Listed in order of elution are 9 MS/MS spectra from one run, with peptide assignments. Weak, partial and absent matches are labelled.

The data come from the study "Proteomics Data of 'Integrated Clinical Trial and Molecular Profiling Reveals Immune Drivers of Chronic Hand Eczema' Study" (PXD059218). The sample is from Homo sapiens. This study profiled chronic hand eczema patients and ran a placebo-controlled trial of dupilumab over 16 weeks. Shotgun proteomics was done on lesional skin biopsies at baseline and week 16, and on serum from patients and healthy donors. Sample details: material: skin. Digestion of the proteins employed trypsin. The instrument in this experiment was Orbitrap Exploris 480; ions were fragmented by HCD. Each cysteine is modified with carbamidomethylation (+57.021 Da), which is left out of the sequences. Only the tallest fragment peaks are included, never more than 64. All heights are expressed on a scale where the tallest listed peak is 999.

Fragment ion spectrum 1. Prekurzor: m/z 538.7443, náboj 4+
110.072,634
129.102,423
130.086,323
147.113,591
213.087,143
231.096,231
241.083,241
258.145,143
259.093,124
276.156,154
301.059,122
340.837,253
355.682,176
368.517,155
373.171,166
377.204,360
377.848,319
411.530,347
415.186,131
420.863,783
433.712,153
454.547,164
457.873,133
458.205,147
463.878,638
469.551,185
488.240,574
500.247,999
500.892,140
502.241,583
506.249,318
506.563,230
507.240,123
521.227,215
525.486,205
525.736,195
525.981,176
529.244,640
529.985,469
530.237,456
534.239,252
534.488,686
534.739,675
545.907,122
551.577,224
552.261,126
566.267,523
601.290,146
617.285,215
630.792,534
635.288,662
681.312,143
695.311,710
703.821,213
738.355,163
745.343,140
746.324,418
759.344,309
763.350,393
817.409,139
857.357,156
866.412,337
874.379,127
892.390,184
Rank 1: LRDDTHQHQEEQEETEK (confident, 99%)
Precursor error: +0.8 ppm
Matched intensity: 74%
Backbone bonds with an ion: 13 of 16
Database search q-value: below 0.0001
What each peak is:
110.072 imm. H
129.102 y1-H2O
130.086 y1-NH3
147.113 y1
213.087 internal-ET-H2O
231.096 internal-ET
241.083 internal-EE-H2O
258.145 y2-H2O
259.093 internal-EE
276.156 y2
373.171 y6-H2O(2+)
377.204 y3
377.848 b9(3+)
420.863 b10(3+)
433.712 b7(2+)
463.878 b11(3+)
488.240 y4-H2O
500.247 b4
502.241 b8(2+)
506.249 y4
506.563 b12(3+)
534.239 prec-H2O(4+)
534.488 prec-NH3(4+)
534.739 prec-NH3(4+) 13C
551.577 y13(3+)
566.267 b9(2+)
601.290 b5
617.285 y5-H2O
630.792 b10(2+)
635.288 y5
695.311 b11(2+)
738.355 b6
745.343 y6-H2O
746.324 y6-NH3
759.344 b12(2+)
763.350 y6
866.412 b7
874.379 y7-H2O
892.390 y7

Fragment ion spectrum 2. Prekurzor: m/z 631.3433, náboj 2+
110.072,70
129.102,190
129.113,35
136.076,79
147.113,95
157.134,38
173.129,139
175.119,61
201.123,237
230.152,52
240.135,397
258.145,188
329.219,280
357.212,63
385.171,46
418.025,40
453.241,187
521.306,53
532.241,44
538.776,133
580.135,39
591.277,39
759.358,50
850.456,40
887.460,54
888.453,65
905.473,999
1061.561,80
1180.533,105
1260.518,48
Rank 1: VTGVPGTEFVQK (confident, 99%)
Precursor error: +0.5 ppm
Matched intensity: 80%
Backbone bonds with an ion: 6 of 11
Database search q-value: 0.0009
What each peak is:
129.102 y1-H2O
147.113 y1
173.129 a2
201.123 b2
230.152 a3
240.135 b3-H2O
258.145 b3
329.219 a4
357.212 b4
385.171 internal-PGTE
453.241 y8(2+)
521.306 y4
532.241 internal-PGTEF
887.460 y8-H2O
888.453 b9
905.473 y8
1061.561 y10

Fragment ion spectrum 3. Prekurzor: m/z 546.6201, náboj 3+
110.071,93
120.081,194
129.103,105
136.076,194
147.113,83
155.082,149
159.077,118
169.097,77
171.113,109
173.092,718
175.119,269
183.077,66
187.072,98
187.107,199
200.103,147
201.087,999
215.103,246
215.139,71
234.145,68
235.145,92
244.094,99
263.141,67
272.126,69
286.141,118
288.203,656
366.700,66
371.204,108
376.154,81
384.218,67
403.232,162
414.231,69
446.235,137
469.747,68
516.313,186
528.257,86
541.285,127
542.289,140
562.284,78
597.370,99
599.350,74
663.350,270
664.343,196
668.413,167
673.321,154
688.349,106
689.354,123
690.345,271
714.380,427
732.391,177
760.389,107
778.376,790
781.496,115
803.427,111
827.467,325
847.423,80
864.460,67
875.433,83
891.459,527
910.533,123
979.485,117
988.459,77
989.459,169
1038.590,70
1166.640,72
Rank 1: VDAGEGAQELALLHSK (fairly confident, 90%)
Precursor error: -2.2 ppm
Matched intensity: 15%
Backbone bonds with an ion: 11 of 15
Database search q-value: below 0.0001
What each peak is:
110.071 imm. H
129.103 y1-H2O
147.113 y1
187.107 a2
215.103 b2
234.145 y2
286.141 b3
371.204 y3
597.370 y5
668.413 y6
781.496 y7
910.533 y8
1038.590 y9
1166.640 y11
Probably co-isolated: AEIDM[Oxidation]LDIR [z=2] - y1 175.119, b2 201.087, y2 288.203, y3 403.232, y4 516.313, y5 663.350, y6 778.376, y7 891.459

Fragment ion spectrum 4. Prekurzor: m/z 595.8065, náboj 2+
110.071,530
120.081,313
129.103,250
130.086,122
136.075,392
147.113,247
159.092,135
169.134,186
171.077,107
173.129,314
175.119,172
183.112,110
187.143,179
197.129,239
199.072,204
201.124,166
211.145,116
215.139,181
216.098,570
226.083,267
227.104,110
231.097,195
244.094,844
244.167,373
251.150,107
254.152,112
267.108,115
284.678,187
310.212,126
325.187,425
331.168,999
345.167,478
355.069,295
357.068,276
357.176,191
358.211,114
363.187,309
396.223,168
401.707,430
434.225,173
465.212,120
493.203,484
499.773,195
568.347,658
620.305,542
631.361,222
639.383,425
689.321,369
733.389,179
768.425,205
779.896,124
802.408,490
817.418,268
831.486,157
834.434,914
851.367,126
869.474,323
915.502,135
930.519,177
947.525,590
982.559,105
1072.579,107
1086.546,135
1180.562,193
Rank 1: NEITIWASEK (confident, 99%)
Precursor error: +0.5 ppm
Matched intensity: 31%
Backbone bonds with an ion: 7 of 9
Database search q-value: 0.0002
What each peak is:
129.103 y1-H2O
130.086 y1-NH3
147.113 y1
159.092 imm. W
216.098 a2
226.083 b2-H2O
244.094 b2
357.176 b3
363.187 y3
434.225 y4
620.305 y5
733.389 y6
817.418 y7-NH3
834.434 y7
947.525 y8

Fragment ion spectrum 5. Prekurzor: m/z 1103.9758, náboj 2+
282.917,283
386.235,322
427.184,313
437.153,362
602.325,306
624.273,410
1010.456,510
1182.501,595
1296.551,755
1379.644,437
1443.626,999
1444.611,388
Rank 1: TMGM[Oxidation]VDIFNGDADLSGM[Oxidation]TGSR (tentative, 50%) / TM[Oxidation]GMVDIFNGDADLSGM[Oxidation]TGSR (tentative, 40%)
Positional isomers that this scan does not fully resolve.
What each peak is for the first candidate:
437.153 b4
624.273 y6
1010.456 y10
1182.501 y12
1296.551 y13
1443.626 y14

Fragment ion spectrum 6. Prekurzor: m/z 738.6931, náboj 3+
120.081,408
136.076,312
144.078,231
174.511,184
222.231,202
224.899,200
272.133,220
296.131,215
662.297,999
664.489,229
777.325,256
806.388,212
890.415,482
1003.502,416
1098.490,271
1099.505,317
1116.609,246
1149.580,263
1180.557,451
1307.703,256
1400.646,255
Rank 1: GYFDQM[Oxidation]LNLILLDPSDDTK (fairly confident, 90%)
Precursor error: +0.6 ppm
Matched intensity: 47%
Backbone bonds with an ion: 5 of 18
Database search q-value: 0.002
What each peak is:
120.081 imm. F
136.076 imm. Y
662.297 y6
777.325 y7
890.415 y8
1003.502 y9
1098.490 b9

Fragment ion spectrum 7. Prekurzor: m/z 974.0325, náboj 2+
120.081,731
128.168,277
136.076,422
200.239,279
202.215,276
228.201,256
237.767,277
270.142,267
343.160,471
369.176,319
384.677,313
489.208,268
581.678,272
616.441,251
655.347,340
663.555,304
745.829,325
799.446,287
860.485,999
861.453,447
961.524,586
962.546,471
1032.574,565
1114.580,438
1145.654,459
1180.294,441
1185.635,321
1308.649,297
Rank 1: GGLDLAFQLATPNEIFLK (fairly confident, 90%)
Precursor error: -0.4 ppm
Matched intensity: 37%
Backbone bonds with an ion: 5 of 17
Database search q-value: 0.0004
What each peak is:
120.081 imm. F
270.142 internal-ATP
343.160 b4
860.485 y7
961.524 y8
1032.574 y9
1145.654 y10

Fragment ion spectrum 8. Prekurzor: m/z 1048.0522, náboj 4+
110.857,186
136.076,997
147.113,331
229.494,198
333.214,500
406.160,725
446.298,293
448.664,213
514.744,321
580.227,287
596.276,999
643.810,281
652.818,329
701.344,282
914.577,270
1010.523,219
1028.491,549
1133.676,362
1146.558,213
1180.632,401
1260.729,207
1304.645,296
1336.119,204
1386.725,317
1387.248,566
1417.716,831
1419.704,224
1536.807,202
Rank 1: CVRDPETGLYLLPLSSTQSPLVDSATQQAFQNLLLSVK (tentative, 60%)
What each peak is:
136.076 imm. Y
147.113 y1
333.214 y3
446.298 y4
514.744 b9(2+)
596.276 b10(2+)
643.810 b11-H2O(2+)
652.818 b11(2+)
914.577 y8
1028.491 b9
1260.729 y11
1304.645 b11
1386.725 y26(2+)
1417.716 b12

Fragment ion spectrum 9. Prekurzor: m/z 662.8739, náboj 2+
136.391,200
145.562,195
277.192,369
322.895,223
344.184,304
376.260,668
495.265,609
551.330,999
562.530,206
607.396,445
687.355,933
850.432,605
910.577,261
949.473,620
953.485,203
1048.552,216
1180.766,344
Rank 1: GHVAALDWVTKK (tentative, 55%) / HGVAALDWVTKK (doubtful, 5%)
The order of two neighbouring residues is in doubt.
What each peak is for the first candidate:
376.260 y3
850.432 b8
949.473 b9